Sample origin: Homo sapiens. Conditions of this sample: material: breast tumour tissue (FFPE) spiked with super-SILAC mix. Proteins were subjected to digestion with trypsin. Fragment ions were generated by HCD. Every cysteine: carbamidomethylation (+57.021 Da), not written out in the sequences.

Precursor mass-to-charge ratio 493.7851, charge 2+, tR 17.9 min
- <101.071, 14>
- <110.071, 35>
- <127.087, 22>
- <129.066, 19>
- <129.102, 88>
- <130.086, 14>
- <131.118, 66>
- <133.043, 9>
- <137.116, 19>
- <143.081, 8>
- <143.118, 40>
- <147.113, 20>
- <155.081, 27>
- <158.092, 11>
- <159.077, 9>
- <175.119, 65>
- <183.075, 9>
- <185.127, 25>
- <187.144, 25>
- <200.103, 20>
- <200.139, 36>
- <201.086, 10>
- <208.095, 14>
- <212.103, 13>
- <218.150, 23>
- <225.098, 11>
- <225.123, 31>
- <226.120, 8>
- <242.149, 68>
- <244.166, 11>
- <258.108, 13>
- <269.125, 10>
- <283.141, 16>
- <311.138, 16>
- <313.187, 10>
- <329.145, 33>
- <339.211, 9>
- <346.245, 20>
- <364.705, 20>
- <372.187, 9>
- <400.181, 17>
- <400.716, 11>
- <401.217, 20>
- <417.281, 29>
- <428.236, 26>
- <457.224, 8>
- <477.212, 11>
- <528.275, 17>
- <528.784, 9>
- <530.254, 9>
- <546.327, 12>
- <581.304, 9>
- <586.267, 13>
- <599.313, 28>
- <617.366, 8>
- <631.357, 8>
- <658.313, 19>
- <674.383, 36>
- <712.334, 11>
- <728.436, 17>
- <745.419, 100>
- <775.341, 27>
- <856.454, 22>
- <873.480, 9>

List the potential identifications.
IQAGAEAKAK
Est. probability: 99%
Competing matches: none in contention

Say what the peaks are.
y1 147.113
y2 218.150
y3 346.245
y4 417.281
y5 546.327
y6 617.366
y7 674.383
y8 745.419
y9 873.480
b2 242.149
b3 313.187
y1-H2O 129.102
y1-NH3 130.086
y2-H2O 200.139
y8-NH3++ 364.705
y9-NH3 856.454
y9-H2O++ 428.236
b2-NH3 225.123
AGA internal 200.103
GAE internal 258.108
AGAE internal 329.145
imm(Q) 101.071